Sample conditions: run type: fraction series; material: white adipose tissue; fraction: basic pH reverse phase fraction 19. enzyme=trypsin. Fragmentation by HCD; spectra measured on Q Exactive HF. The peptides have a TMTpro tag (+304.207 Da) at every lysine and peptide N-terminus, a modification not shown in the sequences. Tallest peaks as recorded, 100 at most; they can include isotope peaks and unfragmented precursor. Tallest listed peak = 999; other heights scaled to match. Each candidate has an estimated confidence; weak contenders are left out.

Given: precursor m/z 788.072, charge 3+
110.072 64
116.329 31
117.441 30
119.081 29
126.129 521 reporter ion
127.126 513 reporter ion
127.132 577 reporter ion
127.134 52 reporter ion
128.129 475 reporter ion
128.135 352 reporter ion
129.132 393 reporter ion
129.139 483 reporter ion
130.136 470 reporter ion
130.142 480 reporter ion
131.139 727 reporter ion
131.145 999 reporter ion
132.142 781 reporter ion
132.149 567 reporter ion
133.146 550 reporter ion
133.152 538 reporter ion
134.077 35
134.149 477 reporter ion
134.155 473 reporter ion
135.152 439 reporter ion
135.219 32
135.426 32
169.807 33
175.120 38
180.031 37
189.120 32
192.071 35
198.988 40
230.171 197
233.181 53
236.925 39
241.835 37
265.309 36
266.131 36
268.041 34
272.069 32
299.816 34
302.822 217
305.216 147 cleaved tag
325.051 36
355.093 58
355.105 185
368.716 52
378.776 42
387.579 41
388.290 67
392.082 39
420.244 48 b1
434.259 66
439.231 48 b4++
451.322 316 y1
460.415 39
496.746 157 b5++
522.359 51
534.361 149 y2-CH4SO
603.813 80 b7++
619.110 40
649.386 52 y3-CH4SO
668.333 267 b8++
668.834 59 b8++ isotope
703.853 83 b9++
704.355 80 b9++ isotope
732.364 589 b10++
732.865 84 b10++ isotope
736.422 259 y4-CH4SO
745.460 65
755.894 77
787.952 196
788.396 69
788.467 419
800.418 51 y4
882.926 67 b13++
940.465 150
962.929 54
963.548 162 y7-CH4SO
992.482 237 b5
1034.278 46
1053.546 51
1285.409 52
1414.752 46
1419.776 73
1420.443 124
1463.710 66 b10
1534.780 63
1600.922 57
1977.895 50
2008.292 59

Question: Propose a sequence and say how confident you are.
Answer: DRWDDLTEAGVSDM[+15.9949]K
Confidence in the match: near certain

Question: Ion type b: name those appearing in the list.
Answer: b1, b4, b5, b7, b8, b9, b10 and b13.